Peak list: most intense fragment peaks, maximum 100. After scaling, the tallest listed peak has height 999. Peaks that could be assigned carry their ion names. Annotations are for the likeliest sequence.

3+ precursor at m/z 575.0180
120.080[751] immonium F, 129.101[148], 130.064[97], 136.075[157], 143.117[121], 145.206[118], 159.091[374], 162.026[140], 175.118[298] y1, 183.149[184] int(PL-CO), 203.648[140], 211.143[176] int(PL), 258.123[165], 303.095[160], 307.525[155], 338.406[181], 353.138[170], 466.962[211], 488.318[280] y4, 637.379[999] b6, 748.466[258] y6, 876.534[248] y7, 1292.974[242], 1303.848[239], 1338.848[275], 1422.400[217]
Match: NVRPVAPLQFLSILR [90%]
Formula: C80H135N23O19; Theoretical neutral mass: 1722.0305 Da; Protein: Ubiquitin carboxyl-terminal hydrolase (GSMUA_28730.1, A0A804JZU5); Residues: 165-179; Neutral mass: 1722.032 Da; Order taken from the database: N1-A6, P7-L8, F10-L11, S12-L14

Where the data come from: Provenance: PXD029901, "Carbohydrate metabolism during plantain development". This sample is of Musa AAB Group origin. Fruit pulp proteomes of two plantain banana cultivars were followed from bunch emergence to maturity to study starch and sugar synthesis and breakdown. Five plants per cultivar were sampled repeatedly, one fruit per plant, at successive weeks after bunch emergence (6 to 12 weeks analysed by proteomics), combined with metabolite quantification and flux modelling. Digestion: trypsin. Instrument used: Q Exactive.